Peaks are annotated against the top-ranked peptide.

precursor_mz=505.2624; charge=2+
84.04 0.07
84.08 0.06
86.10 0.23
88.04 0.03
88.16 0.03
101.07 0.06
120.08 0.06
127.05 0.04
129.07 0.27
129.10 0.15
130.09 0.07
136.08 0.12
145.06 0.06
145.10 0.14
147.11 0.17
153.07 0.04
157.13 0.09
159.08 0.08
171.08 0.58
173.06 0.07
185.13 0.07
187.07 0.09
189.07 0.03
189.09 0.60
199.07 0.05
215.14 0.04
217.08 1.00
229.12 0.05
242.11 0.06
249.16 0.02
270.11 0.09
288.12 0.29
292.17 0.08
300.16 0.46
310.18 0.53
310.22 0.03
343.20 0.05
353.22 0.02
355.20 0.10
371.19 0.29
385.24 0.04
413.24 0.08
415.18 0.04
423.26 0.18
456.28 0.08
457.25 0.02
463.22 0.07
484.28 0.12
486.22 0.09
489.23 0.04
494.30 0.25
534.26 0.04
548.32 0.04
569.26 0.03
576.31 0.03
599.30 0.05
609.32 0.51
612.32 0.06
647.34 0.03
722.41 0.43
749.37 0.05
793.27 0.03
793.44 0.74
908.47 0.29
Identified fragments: {"y1 +K": 147.11, "y2 +Y": 310.18, "y3 +L": 423.26, "y4 +A": 494.30, "y5 +D": 609.32, "y6 +L": 722.41, "y7 +A": 793.44, "y8 +D": 908.47, "b2 +TD": 217.08, "b3 +A": 288.12, "y1-H2O": 129.10, "y1-NH3": 130.09, "y2-H2O": 292.17, "b2-H2O": 199.07, "b3-H2O": 270.11, "b6-H2O": 569.26, "a2": 189.09, "int. AL-CO": 157.13, "int. DA-CO": 159.08, "int. AL": 185.13, "int. DA": 187.07, "int. LD": 229.12, "int. DAL": 300.16, "int. ALDA": 371.19, "int. LDAL": 413.24, "int. DALD": 415.18, "int. DALY": 463.22, "imm(K-NH3)": 84.08, "imm(L/I)": 86.10, "imm(D)": 88.04, "imm(Y)": 136.08}
Best match: TDALDALYK (99%)
PTMs: none | Chemical formula: C45H72N10O16 | Calculated mass: 1008.5128 Da | Error: -2.5 ppm | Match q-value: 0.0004 | Observed mass: 1008.510 Da | Stretches of unproven order: none

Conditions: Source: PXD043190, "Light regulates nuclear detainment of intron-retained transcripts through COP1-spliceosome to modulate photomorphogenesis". The sample material stems from Arabidopsis thaliana. The study asks how light and the E3 ligase COP1 control intron retention and nuclear detainment of intron-retained transcripts through the spliceosome during Arabidopsis seedling photomorphogenesis. For this proteomics part, tagged dominant cop1-6 suppressor proteins (DCS1–DCS6) were immunoprecipitated from overexpression lines, and co-purified proteins were identified to define the DCS interactomes and their links to the spliceosome. The sample: genotype: DCS2 overexpression (YFP tag); treatment: immunoprecipitation bait DCS2 (YFP tag). Digestion: trypsin. The mass spectrometer used was Orbitrap Fusion, with HCD as the fragmentation method.